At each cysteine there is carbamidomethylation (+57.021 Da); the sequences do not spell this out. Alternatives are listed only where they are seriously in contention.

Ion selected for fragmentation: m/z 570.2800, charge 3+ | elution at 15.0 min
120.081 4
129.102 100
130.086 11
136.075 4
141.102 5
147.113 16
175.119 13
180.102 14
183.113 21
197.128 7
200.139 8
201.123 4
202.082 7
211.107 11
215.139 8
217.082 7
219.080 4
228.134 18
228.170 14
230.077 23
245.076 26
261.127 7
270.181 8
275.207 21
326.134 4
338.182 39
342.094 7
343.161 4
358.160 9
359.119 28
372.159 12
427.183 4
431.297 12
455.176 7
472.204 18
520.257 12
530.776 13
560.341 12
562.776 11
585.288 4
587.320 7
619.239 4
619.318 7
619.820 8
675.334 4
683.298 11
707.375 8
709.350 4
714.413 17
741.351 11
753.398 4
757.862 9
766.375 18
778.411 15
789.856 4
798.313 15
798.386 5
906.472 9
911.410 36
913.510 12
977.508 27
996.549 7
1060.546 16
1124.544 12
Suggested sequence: INDEIM[+15.9949]AQAM[+15.9949]EGVKK
Match probability: 99%
Intensity explained: 56%
Backbone bonds with an ion: 12 of 14
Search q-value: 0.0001
Residues the ladder does not order: I1-N2, G12-V13
Annotation:
m/z 129.102: y1-18
m/z 359.119: int NDE
m/z 977.508: y9
m/z 275.207: y2
m/z 472.204: b4
m/z 228.134: b2
m/z 714.413: y7-64
m/z 1060.546: y10-64
m/z 147.113: y1
m/z 778.411: y7
m/z 530.776: y10-64^2
m/z 431.297: y4
m/z 913.510: y9-64
m/z 560.341: y5
m/z 1124.544: y10
m/z 130.086: y1-17
m/z 211.107: b2-17
m/z 741.351: y13^2
m/z 562.776: y10^2
m/z 906.472: y8
m/z 358.160: int DEI
m/z 619.820: y11^2+i
m/z 200.139: a2
m/z 707.375: y6
m/z 455.176: b4-17
m/z 587.320: y11-64^2
m/z 619.318: y11^2
m/z 326.134: b3-17
m/z 789.856: y14-17^2
m/z 585.288: b5
m/z 709.350: y13-64^2
m/z 343.161: b3

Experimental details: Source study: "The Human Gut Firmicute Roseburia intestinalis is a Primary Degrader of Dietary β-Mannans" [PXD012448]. Sample source (organism): Roseburia intestinalis L1-82. Conditions of this sample: strain: L1-82; genome: PRJNA30005; medium: YCFA with 0.5% glucose; time: mid-exponential phase. Proteins were digested with trypsin. Instrument: Q Exactive; fragmentation: HCD.